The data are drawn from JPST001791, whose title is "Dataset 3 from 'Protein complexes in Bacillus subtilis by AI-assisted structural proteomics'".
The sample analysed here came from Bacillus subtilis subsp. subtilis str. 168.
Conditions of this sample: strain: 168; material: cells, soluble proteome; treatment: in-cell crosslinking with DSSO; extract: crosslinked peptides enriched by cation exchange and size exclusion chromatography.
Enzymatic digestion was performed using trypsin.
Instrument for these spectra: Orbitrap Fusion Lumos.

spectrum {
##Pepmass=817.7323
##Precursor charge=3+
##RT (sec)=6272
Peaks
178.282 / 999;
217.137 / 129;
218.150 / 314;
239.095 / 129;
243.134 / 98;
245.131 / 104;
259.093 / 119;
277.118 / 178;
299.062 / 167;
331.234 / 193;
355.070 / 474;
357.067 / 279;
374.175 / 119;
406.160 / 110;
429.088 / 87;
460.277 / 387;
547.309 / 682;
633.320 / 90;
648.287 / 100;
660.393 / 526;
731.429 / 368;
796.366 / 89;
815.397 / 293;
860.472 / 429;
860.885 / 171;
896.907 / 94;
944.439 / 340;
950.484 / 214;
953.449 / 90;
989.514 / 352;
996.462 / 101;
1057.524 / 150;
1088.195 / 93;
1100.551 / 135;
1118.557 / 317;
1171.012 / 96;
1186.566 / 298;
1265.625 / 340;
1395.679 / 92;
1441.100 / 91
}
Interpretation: MLELDNVELEFEEEALSEIAK (confidence 0.99)
Chemical formula: C107H171N23O40S | Bond coverage: 15 of 20 | Observed mass: 2450.175 Da
Matched peaks: a2 = 217.137, y2 = 218.150, LE internal = 243.134, b2 = 245.131, EE internal = 259.093, EF internal = 277.118, y3 = 331.234, b3 = 374.175, EFE internal = 406.160, y4 = 460.277, y5 = 547.309, y11²⁺ = 633.320, y6 = 660.393, y7 = 731.429, b7 = 815.397, y8 = 860.472, b8 = 944.439, y9 = 989.514, b9 = 1057.524, y10-H2O = 1100.551, y10 = 1118.557, b10 = 1186.566, y11 = 1265.625